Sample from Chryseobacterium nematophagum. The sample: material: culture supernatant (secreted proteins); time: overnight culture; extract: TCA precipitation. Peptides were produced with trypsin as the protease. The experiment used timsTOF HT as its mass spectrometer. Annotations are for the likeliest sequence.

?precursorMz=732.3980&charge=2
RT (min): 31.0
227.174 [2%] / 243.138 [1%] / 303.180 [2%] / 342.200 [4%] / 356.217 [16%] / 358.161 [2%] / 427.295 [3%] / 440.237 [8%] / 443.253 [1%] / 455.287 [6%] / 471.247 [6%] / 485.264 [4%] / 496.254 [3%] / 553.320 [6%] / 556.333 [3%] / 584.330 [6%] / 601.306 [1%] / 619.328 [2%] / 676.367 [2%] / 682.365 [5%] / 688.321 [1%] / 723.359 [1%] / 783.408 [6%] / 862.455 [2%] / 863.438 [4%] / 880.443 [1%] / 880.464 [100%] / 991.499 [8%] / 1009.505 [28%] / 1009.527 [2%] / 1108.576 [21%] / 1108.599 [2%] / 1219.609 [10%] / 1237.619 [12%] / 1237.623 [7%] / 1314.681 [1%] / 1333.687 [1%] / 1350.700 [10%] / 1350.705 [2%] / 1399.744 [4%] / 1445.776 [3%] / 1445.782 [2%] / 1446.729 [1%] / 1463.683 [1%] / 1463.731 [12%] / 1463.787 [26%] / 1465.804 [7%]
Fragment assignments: 303.180 (y2 +QR), 440.237 (y3 +H), 553.320 (y4 +L), 682.365 (y5 +E), 783.408 (y6 +T), 880.464 (y7 +P), 1009.505 (y8 +E), 1108.576 (y9 +V), 1237.619 (y10 +E), 1350.700 (y11 +L), 227.174 (b2 +IL), 356.217 (b3 +E), 455.287 (b4 +V), 584.330 (b5 +E), 862.455 (y7-H2O), 863.438 (y7-NH3), 991.499 (y8-H2O), 496.254 (y8-H2O^2), 1219.609 (y10-H2O), 1333.687 (y11-NH3), 427.295 (a4), 556.333 (a5), 1463.787 (prec), 342.200 (int. LEV), 358.161 (int. EVE), 471.247 (int. LEVE)
Plausible peptides:
1) ILEVEPTELHQR	0.99
Molecular formula: C64H106N18O21 | Precursor error: +2.4 ppm | Matched intensity: 83% | Bond coverage: 10 of 11 | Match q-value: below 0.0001 | Protein: Fructose-1,6-bisphosphatase class 1 (fbp, A0A3M7TEX9) | Residues: 303-314 | Organism: Chryseobacterium nematophagum | Order taken from the database: Q11-R12